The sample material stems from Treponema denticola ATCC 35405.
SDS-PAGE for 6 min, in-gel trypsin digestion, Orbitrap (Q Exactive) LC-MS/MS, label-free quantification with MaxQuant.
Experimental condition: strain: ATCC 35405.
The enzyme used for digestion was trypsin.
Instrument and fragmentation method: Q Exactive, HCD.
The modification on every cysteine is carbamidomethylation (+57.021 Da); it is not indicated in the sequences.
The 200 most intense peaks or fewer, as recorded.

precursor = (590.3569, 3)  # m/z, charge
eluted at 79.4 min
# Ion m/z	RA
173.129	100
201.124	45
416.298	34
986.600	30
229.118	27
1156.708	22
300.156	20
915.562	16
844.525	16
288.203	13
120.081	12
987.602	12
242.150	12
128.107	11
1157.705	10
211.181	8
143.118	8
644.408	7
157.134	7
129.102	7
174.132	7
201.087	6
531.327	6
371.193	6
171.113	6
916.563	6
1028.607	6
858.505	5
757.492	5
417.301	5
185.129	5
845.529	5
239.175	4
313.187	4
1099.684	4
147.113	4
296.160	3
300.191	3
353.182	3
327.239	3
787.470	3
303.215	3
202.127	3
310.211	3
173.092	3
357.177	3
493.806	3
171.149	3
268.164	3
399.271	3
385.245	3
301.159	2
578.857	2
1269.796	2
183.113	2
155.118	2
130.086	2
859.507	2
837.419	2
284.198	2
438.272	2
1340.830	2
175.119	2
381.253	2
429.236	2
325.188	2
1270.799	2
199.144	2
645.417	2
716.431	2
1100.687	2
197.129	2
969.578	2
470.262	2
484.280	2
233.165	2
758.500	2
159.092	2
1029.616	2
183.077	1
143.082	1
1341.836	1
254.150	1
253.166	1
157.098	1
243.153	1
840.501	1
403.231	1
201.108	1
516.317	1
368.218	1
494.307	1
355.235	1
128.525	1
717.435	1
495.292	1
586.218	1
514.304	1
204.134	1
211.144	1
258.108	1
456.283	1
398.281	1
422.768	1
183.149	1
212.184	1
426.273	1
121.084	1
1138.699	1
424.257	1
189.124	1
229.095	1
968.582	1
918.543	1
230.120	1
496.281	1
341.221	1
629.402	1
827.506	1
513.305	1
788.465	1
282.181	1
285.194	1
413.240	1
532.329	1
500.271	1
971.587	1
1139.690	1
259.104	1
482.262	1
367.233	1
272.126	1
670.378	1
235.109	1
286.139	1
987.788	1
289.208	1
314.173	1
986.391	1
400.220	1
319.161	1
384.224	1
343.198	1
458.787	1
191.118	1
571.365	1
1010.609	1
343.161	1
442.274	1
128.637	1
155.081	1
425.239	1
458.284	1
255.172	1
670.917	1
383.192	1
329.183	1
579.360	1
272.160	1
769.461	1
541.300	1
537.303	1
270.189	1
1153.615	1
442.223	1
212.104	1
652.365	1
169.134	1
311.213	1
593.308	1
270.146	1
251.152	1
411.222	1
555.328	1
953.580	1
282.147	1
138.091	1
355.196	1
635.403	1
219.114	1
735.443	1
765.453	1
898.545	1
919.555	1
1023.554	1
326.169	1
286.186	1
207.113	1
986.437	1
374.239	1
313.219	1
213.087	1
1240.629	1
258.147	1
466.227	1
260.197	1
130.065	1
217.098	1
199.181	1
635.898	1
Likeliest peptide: TVVEAIGIAASLIDLRK
Chance of being right: 0.99
Mass error: +1.7 ppm; Share of listed intensity explained: 76%; Backbone bonds with an ion: 15 of 16; From protein: glutamate formimidoyltransferase (TDE_0296, Q73QZ7); Taxon: Treponema denticola; Neutral mass: 1768.049 Da; Order not fixed by the main ion series: T1-V2
Fragment assignments: {"173.129": "a2", "201.124": "b2", "416.298": "y3", "986.600": "y9", "229.118": "internal VE", "1156.708": "y11", "300.156": "internal VEA", "915.562": "y8", "844.525": "y7", "987.602": "y9+i", "242.150": "internal AIG", "1157.705": "y11+i", "143.118": "internal IG-CO", "644.408": "y5", "157.134": "internal AI-CO", "129.102": "y1-H2O", "174.132": "a2+i", "201.087": "internal EA", "531.327": "y4", "371.193": "internal EAIG", "171.113": "internal IG", "916.563": "y8+i", "757.492": "y6", "417.301": "y3+i", "185.129": "internal AI", "845.529": "y7+i", "313.187": "internal GIAA", "1099.684": "y10", "147.113": "y1", "296.160": "internal EAI-H2O", "300.191": "b3", "303.215": "y2", "202.127": "b2+i", "173.092": "internal EA-CO", "493.806": "y9(2+)", "171.149": "internal VV-CO", "399.271": "y3-NH3", "385.245": "internal ASLI", "301.159": "internal VEA+i", "578.857": "y11(2+)", "1269.796": "y12", "183.113": "b2-H2O", "130.086": "y1-NH3", "284.198": "internal IGI", "1340.830": "y13", "429.236": "b4", "1270.799": "y12+i", "199.144": "internal VV", "645.417": "y5+i", "1100.687": "y10+i", "969.578": "y9-NH3", "758.500": "y6+i", "183.077": "internal EA-H2O", "143.082": "internal AA", "1341.836": "y13+i", "254.150": "internal ASL-H2O", "243.153": "internal AIG+i", "494.307": "y9(2+)+i", "355.235": "internal AIGI", "514.304": "y4-NH3", "422.768": "y7(2+)", "1138.699": "y11-H2O", "968.582": "y9-H2O", "230.120": "internal VE+i", "827.506": "y7-NH3", "282.181": "b3-H2O", "413.240": "internal VEAI", "532.329": "y4+i", "500.271": "b5", "482.262": "b5-H2O", "670.378": "b7", "314.173": "internal EAI", "343.198": "internal IAAS", "458.787": "y8(2+)+i", "458.284": "y8(2+)", "670.917": "y13(2+)", "579.360": "y11(2+)+i", "272.160": "internal ASL", "652.365": "b7-H2O", "411.222": "b4-H2O", "282.147": "internal VEA-H2O", "635.403": "y12(2+)", "735.443": "y14(2+)", "765.453": "b8-H2O", "898.545": "y8-NH3", "286.186": "y2-NH3"}